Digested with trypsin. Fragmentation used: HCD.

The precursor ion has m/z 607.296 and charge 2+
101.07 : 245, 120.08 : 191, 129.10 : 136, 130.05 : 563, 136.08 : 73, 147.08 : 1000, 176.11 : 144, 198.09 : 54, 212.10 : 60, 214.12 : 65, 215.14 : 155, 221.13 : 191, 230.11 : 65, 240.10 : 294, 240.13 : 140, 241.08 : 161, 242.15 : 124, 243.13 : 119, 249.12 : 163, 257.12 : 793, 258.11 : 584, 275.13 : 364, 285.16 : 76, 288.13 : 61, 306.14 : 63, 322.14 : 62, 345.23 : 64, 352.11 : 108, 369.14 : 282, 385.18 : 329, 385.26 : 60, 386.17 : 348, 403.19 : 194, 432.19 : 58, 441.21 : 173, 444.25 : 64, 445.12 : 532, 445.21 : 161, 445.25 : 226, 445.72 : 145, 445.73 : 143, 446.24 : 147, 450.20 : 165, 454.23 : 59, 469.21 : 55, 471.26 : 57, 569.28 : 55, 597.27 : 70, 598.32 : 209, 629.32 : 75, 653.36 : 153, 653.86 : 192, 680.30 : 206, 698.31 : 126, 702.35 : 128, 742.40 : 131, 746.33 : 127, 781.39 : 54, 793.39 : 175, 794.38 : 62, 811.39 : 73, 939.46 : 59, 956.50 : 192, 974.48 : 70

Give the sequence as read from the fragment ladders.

Precursor neutral mass is 1212.577 Da (m/z 607.296, charge state 2+).

y-ion series, C-terminus onward, starting at 19.018 (water plus a proton):
y1 147.08: +128.06 = Q
y2 275.13: +128.05 = Q
y3 403.19: +128.06 = Q
From: last y ion; to: whole peptide (MH+); difference: 810.39 = a gap of unknown composition

Starting from a proton (1.007), the b series reads from the N-terminus:
b2 249.12: +248.11 = a gap (could be F + T, in either order)
b3 306.14: +57.02 = G
b4 469.21: +163.07 = Y
b5 597.27: +128.06 = Q
b6 698.31: +101.04 = T
b7 811.39: +113.08 = L/I
b8 939.46: +128.07 = Q
Final b -> MH+ less water: 256.11 = perhaps Q + Q

The steps fix [248.11]GYQTLQQQ, where a mass stands for residues that they leave open. L is written for L/I.

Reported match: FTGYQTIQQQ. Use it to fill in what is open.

FT accounts for the 248.11 gap (calc. 248.116).
Its calculated mass is 1212.578 Da, and the precursor gives 1212.577.

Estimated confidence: almost certain, 99%
Assigned peaks: 147.08 = y1; 275.13 = y2; 403.19 = y3; 249.12 = b2; 306.14 = b3; 469.21 = b4; 597.27 = b5; 698.31 = b6; 811.39 = b7; 939.46 = b8; 130.05 = y1-NH3; 257.12 = y2-H2O; 258.11 = y2-NH3; 385.18 = y3-H2O; 386.17 = y3-NH3; 288.13 = b3-H2O; 680.30 = b6-H2O; 793.39 = b7-H2O; 794.38 = b7-NH3; 221.13 = a2; 441.21 = a4; 569.28 = a5; 212.10 = QT-H2O internal; 215.14 = TI internal; 230.11 = QT internal; 242.15 = IQ internal; 322.14 = TGY internal; 450.20 = TGYQ internal; 471.26 = QTIQ internal; 101.07 = imm Q; 120.08 = imm F; 136.08 = imm Y